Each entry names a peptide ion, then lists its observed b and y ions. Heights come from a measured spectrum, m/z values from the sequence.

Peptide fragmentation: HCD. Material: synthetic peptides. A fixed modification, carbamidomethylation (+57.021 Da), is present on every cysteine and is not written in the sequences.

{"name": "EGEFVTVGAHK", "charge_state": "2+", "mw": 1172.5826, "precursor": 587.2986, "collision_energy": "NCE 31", "peaks": {"147.113": [29.8, "y1"], "187.071": [15.2, "b2"], "284.172": [28.1, "y2"], "316.114": [28.2, "b3"], "412.230": [32.8, "y4"], "429.745": [11.4, "y8^2"], "463.182": [2.4, "b4"], "511.299": [22.6, "y5"], "514.246": [2.8, "b10^2"], "522.777": [11.1, "y10^2"], "562.251": [3.7, "b5"], "612.346": [100.0, "y6"], "711.415": [36.3, "y7"], "819.388": [0.8, "b8"], "858.483": [31.0, "y8"], "1027.484": [0.3, "b10"], "1044.547": [3.6, "y10"]}}

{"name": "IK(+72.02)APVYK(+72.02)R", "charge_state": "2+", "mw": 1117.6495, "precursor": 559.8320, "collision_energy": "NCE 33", "peaks": {"175.119": [13.2, "y1"], "314.207": [39.1, "b2"], "367.713": [11.6, "y5^2"], "375.235": [2.0, "y2"], "385.245": [17.1, "b3"], "403.232": [2.7, "y6^2"], "538.298": [7.9, "y3"], "637.367": [5.1, "y4"], "734.420": [91.9, "y5"], "805.457": [100.0, "y6"], "1005.573": [16.4, "y7"]}}

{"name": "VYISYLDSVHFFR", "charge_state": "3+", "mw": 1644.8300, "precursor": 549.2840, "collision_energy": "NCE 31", "peaks": {"175.119": [67.1, "y1"], "263.139": [100.0, "b2"], "303.661": [29.8, "y4^2"], "322.187": [9.1, "y2"], "396.711": [7.5, "y6^2"], "454.225": [15.9, "y7^2"], "469.256": [38.8, "y3"], "510.767": [58.1, "y8^2"], "589.298": [2.4, "b10^2"], "592.298": [68.8, "y9^2"], "606.315": [41.9, "y4"], "626.318": [1.1, "b5"], "635.814": [36.0, "y10^2"], "692.356": [49.2, "y11^2"], "705.383": [16.5, "y5"], "792.415": [63.3, "y6"], "907.442": [96.5, "y7"], "1020.526": [80.0, "y8"], "1183.589": [10.3, "y9"], "1270.621": [24.8, "y10"]}}

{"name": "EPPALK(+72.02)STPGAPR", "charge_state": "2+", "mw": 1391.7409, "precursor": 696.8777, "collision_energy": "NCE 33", "peaks": {"175.119": [26.2, "y1"], "227.103": [7.1, "b2"], "272.172": [22.5, "y2"], "400.230": [4.9, "y4"], "443.243": [23.6, "y8^2"], "497.283": [39.0, "y5"], "583.830": [6.4, "y11^2"], "598.331": [17.4, "y6"], "632.356": [16.1, "y12^2"], "685.363": [61.3, "y7"], "885.479": [100.0, "y8"], "896.472": [3.2, "b8"], "998.563": [22.1, "y9"], "1069.600": [10.4, "y10"], "1166.653": [45.8, "y11"]}}

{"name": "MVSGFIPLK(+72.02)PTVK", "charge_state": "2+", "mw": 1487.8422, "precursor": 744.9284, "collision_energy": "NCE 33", "peaks": {"147.113": [9.0, "y1"], "231.116": [18.8, "b2"], "246.181": [4.0, "y2"], "318.148": [4.7, "b3"], "347.229": [3.2, "y3"], "375.170": [5.5, "b4"], "427.771": [6.3, "y7^2"], "444.282": [66.7, "y4"], "522.238": [9.0, "b5"], "644.398": [8.5, "y5"], "757.482": [3.3, "y6"], "854.535": [100.0, "y7"], "967.619": [16.4, "y8"], "1171.708": [3.2, "y10"], "1258.741": [13.9, "y11"]}}

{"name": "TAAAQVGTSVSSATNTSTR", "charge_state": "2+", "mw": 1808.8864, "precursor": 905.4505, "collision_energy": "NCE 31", "peaks": {"173.092": [25.0, "b2"], "175.119": [9.3, "y1"], "244.129": [34.5, "b3"], "276.167": [2.3, "y2"], "315.166": [29.8, "b4"], "363.199": [2.8, "y3"], "443.225": [17.3, "b5"], "464.246": [1.5, "y4"], "542.293": [8.7, "b6"], "578.289": [7.6, "y5"], "679.337": [8.6, "y6"], "750.374": [5.5, "y7"], "783.890": [5.2, "y16^2"], "837.406": [17.1, "y8"], "886.463": [2.3, "b10"], "924.438": [25.5, "y9"], "1023.507": [20.3, "y10"], "1110.539": [12.0, "y11"], "1211.586": [9.0, "y12"], "1268.608": [100.0, "y13"], "1367.676": [23.9, "y14"], "1495.735": [11.0, "y15"]}}

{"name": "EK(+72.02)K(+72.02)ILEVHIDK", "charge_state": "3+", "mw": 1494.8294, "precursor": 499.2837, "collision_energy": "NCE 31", "peaks": {"147.113": [34.3, "y1"], "256.645": [16.6, "y4^2"], "262.140": [20.7, "y2"], "265.645": [0.9, "b3^2"], "306.179": [16.5, "y5^2"], "322.187": [1.4, "b4^2"], "330.166": [12.8, "b2"], "370.701": [6.3, "y6^2"], "375.224": [20.9, "y3"], "378.729": [0.8, "b5^2"], "427.243": [31.7, "y7^2"], "443.250": [3.5, "b6^2"], "483.785": [20.3, "y8^2"], "512.283": [100.0, "y4"], "530.282": [5.2, "b3"], "583.843": [16.5, "y9^2"], "611.351": [27.9, "y5"], "643.366": [4.6, "b4"], "675.369": [0.7, "b10^2"], "740.394": [43.6, "y6"], "756.450": [1.2, "b5"], "853.478": [48.8, "y7"], "885.493": [2.0, "b6"], "966.562": [4.8, "y8"], "1121.620": [0.4, "b8"]}}

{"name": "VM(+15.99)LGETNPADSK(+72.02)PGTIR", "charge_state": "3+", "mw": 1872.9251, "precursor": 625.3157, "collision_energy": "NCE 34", "peaks": {"175.119": [11.6, "y1"], "247.111": [11.0, "b2"], "272.166": [12.3, "y5^2"], "288.203": [2.9, "y2"], "360.195": [5.9, "b3"], "372.224": [1.6, "y6^2"], "389.251": [2.1, "y3"], "417.217": [3.8, "b4"], "446.272": [7.6, "y4"], "543.325": [100.0, "y5"], "546.259": [7.0, "b5"], "557.299": [5.4, "y10^2"], "614.320": [1.5, "y11^2"], "647.307": [3.9, "b6"], "666.311": [0.9, "b12^2"], "743.348": [7.6, "b14^2"], "743.441": [8.7, "y6"], "761.350": [29.3, "b7"], "830.473": [26.2, "y7"], "929.440": [1.4, "b9"], "945.500": [55.6, "y8"], "1016.537": [9.6, "y9"], "1044.467": [2.3, "b10"], "1113.590": [9.0, "y10"], "1131.499": [1.8, "b11"]}}